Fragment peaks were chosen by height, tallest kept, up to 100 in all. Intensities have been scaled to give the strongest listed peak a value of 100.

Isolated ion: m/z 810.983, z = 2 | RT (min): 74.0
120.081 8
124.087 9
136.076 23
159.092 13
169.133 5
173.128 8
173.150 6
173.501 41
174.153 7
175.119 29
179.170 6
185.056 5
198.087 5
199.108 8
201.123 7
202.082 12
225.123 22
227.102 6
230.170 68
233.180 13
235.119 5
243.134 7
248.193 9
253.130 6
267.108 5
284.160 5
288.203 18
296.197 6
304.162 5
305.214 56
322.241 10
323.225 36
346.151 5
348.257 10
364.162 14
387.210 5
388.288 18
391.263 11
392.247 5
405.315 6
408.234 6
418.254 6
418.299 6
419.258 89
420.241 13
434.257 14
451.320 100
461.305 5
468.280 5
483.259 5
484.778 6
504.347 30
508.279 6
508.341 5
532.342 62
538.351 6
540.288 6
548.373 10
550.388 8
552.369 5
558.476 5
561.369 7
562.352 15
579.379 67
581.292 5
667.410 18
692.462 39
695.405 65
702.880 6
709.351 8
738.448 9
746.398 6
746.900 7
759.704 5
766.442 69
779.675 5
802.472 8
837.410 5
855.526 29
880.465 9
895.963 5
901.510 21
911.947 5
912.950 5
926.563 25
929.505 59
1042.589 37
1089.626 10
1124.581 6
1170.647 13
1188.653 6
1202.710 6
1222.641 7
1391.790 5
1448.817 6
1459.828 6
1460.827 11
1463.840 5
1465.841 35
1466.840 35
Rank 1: [TMTpro]-NLYAYIQK[TMTpro], probability 99%
Bond coverage: 7 of 7
Protein: protein-tyrosine-phosphatase (Ptprd, A0ABK0LD14)
Position in protein: 1641-1648
Protein's organism: Rattus norvegicus
Explained peaks: y1 451.320, y2 579.379, y3 692.462, y4 855.526, y5 926.563, y6 1089.626, y7 1202.710, b1 419.258, b2 532.342, b3 695.405, b4 766.442, b5 929.505, b6 1042.589, b7 1170.647, y2-H2O 561.369, y2-NH3 562.352, a1 391.263, a2 504.347, a3 667.410, a4 738.448, a5 901.510, parent-NH3 2+ 802.472, imm. Y 136.076, tag ion 305.214

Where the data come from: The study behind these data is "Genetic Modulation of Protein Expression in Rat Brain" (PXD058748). The sample was prepared from Rattus norvegicus. Recorded for this sample: material: whole brain. Digestion protease: trypsin. MS instrument: Orbitrap Fusion | fragmentation: HCD.